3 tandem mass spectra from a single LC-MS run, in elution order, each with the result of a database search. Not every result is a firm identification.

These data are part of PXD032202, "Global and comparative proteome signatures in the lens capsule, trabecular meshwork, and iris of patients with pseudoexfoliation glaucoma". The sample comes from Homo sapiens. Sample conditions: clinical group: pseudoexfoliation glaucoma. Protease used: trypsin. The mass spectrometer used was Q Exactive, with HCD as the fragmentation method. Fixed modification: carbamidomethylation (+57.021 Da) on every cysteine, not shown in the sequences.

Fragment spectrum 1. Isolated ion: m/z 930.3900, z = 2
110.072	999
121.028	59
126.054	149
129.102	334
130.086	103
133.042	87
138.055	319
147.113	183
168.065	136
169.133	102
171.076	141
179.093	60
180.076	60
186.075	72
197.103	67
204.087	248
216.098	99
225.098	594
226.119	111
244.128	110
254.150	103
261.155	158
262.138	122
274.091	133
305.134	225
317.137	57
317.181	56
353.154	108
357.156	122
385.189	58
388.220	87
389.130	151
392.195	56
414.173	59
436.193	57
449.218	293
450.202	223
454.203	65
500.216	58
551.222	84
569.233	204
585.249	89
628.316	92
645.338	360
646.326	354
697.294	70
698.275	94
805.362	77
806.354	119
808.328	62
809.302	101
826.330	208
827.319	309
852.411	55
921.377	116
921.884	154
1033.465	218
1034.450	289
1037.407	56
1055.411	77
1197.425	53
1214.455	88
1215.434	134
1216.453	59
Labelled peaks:
Imm-H	110.072
y1-H2O+	129.102
y1-NH3+	130.086
Imm-C(cam)	133.042
y1+	147.113
a2+	197.103
int SQ	216.098
b2+	225.098
y2-NH3+	244.128
int PVG	254.150
y2+	261.155
b3+	353.154
int CPV	357.156
int PVGM	385.189
int PMC	389.130
y3+	392.195
b4-H2O+	436.193
y4+	449.218
b4+	454.203
b5-H2O+	551.222
b5+	569.233
int PMCPV	585.249
y6-NH3+	628.316
y6+	645.338
b6+	698.275
y7+	805.362
b7-H2O+	809.302
b7+	827.319
precursor-H2O++	921.377
precursor-NH3++	921.884
y9+	1033.465
b9-H2O+	1037.407
b9+	1055.411
b10-H2O+	1197.425
b10+	1215.434
ID: HSQTDQ(deam)EPMCPVGMNK, probability 0.75; alternatively HSQTDQEPMCPVGMN(deam)K, probability 0.15
Too few site-determining ions to place the modification firmly.
Protein: Collagen alpha-2(IV) chain (COL4A2, P08572)

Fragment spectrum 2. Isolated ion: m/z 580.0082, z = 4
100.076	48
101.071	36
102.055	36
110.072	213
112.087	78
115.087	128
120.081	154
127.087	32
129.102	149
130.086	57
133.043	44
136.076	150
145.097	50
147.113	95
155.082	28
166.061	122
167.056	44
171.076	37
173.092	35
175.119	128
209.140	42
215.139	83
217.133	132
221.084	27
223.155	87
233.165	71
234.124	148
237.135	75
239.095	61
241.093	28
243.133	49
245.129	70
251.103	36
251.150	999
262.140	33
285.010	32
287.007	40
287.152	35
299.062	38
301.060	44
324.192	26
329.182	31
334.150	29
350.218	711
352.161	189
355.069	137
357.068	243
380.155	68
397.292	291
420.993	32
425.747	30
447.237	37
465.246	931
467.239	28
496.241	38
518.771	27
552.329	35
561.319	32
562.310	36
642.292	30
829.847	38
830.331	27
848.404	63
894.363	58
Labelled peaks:
Imm-E	102.055
Imm-H	110.072
Imm-R-NH3	112.087
Imm-F	120.081
y1-H2O+	129.102
y1-NH3+	130.086
Imm-C(cam)	133.043
Imm-Y	136.076
a2+	145.097
y1+	147.113
b2-H2O+	155.082
b2+	173.092
y2+	262.140
y4+	496.241
y15++	894.363
ID: ATPFIECNGGRGTCHYYAN(deam)K, probability 0.85
PTMs: deamidation on N19 | Monoisotopic mass: 2316.0052 Da | Protein: Collagen alpha-2(IV) chain (COL4A2, P08572)

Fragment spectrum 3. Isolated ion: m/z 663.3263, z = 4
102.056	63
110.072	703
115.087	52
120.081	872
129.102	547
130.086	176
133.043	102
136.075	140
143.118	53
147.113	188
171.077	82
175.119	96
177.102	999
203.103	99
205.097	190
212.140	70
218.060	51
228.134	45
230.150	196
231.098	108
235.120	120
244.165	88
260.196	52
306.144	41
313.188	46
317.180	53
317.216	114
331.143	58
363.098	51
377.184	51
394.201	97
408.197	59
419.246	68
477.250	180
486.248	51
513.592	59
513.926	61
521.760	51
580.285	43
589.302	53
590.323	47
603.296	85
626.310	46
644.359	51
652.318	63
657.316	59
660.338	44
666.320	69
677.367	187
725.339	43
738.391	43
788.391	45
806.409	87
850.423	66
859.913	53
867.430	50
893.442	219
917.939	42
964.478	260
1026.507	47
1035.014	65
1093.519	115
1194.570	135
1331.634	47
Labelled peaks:
Imm-E	102.056
Imm-H	110.072
Imm-F	120.081
y1-H2O+	129.102
y1-NH3+	130.086
Imm-C(cam)	133.043
Imm-Y	136.075
y1+	147.113
a2+	177.102
int TE-CO	203.103
b2+	205.097
int TK-H2O	212.140
int CG	218.060
int VQ	228.134
int TK	230.150
int TE	231.098
int PH	235.120
y2+	260.196
b3+	306.144
y3+	317.216
int LCG	331.143
int TKM(ox)	377.184
b7++	408.197
y4+	477.250
b9++	521.760
b10++	603.296
y12-H2O++	657.316
y6-NH3+	660.338
y12++	666.320
y6+	677.367
int PHVQYI	738.391
y7-H2O+	788.391
y7+	806.409
y15-NH3++	859.913
y8+	893.442
y9+	964.478
y18-NH3++	1026.507
y18++	1035.014
y10+	1093.519
y11+	1194.570
y12+	1331.634
ID: GFTKM(ox)PHVQYIHTEASESLCGLK selected as M+1, probability 0.85; alternatively GFTKMP(ox)HVQYIHTEASESLCGLK selected as M+1, probability 0.15
Too few site-determining ions to place the modification firmly.
PTMs: oxidation on M5 | Monoisotopic mass: 2648.2727 Da | Protein: Metalloproteinase inhibitor 3 (TIMP3, P35625)